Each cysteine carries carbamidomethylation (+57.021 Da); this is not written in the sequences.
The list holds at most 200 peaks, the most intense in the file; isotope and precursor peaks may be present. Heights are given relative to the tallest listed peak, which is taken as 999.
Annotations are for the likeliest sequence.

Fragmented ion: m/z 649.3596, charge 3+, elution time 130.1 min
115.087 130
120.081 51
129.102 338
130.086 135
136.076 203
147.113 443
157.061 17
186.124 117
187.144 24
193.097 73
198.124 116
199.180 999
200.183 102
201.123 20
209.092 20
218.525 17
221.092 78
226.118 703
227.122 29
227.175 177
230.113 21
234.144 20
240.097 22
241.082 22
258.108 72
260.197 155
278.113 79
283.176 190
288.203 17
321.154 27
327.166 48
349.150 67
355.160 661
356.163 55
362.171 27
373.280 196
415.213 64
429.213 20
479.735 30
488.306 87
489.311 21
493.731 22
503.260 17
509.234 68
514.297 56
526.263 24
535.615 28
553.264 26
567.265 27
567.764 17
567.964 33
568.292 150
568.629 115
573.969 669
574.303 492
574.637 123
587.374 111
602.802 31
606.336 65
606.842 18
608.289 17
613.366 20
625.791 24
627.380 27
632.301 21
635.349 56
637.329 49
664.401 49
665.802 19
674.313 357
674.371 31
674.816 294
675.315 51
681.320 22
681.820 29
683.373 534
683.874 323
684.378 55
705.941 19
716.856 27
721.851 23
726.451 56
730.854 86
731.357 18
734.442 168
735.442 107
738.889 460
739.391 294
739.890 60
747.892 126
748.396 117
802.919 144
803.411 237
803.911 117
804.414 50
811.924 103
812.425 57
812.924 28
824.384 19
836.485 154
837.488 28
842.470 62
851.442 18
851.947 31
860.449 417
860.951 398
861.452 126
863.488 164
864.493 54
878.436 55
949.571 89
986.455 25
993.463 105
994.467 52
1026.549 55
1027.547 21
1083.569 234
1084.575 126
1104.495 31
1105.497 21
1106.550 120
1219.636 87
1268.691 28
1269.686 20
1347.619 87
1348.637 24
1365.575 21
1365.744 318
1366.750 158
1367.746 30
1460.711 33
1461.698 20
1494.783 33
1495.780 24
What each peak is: 120.081 -> F immonium | 129.102 -> y1-H2O | 130.086 -> y1-NH3 | 136.076 -> Y immonium | 147.113 -> y1 | 186.124 -> internal-GK | 187.144 -> y3²⁺ | 193.097 -> internal-GY-CO | 198.124 -> internal-PQ-CO | 199.180 -> a2 | 200.183 -> a2 13C | 221.092 -> internal-GY | 226.118 -> internal-PQ | 227.122 -> internal-PQ 13C | 227.175 -> b2 | 230.113 -> internal-QE-CO | 240.097 -> internal-QE-H2O | 258.108 -> internal-QE | 260.197 -> y2 | 283.176 -> internal-PGK | 355.160 -> internal-PQE | 356.163 -> internal-PQE 13C | 362.171 -> internal-FVD | 373.280 -> y3 | 488.306 -> y4 | 489.311 -> y4 13C | 503.260 -> internal-PGKGY | 509.234 -> internal-PQEPG | 573.969 -> y15³⁺ | 574.303 -> y15³⁺ 13C | 574.637 -> y15³⁺ 13C2 | 587.374 -> y5 | 606.336 -> y10²⁺ | 606.842 -> y10²⁺ 13C | 632.301 -> internal-PGKGYE | 637.329 -> internal-PQEPGK | 674.371 -> y12-H2O²⁺ | 683.373 -> y12²⁺ | 683.874 -> y12²⁺ 13C | 684.378 -> y12²⁺ 13C2 | 734.442 -> y6 | 735.442 -> y6 13C | 738.889 -> y13-H2O²⁺ | 739.391 -> y13-H2O²⁺ 13C | 739.890 -> y13-H2O²⁺ 13C2 | 747.892 -> y13²⁺ | 748.396 -> y13²⁺ 13C | 802.919 -> y14-H2O²⁺ | 803.411 -> y14-NH3²⁺ | 803.911 -> y14-NH3²⁺ 13C | 804.414 -> y14-NH3²⁺ 13C2 | 811.924 -> y14²⁺ | 812.425 -> y14²⁺ 13C | 812.924 -> y14²⁺ 13C2 | 851.442 -> y15-H2O²⁺ | 851.947 -> y15-H2O²⁺ 13C | 860.449 -> y15²⁺ | 860.951 -> y15²⁺ 13C | 861.452 -> y15²⁺ 13C2 | 1026.549 -> y8 | 1027.547 -> y8 13C | 1268.691 -> y11 | 1269.686 -> y11 13C | 1365.744 -> y12 | 1366.750 -> y12 13C | 1367.746 -> y12 13C2 | 1494.783 -> y13 | 1495.780 -> y13 13C
Peptide: LIPQEPGKGYEFVDLIK - 0.99
Elemental formula: C92H144N20O26; Precursor error: +0.5 ppm; Bond coverage: 13 of 16; Observed mass: 1945.057 Da

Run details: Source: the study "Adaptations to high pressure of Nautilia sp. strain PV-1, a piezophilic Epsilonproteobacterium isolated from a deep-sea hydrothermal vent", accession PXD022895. Sample organism: Nautilia sp. PV-1. Sample conditions: strain: PV-1; material: cells; genome: NZ_CP026530. Enzyme: trypsin. Data acquired on Q Exactive HF.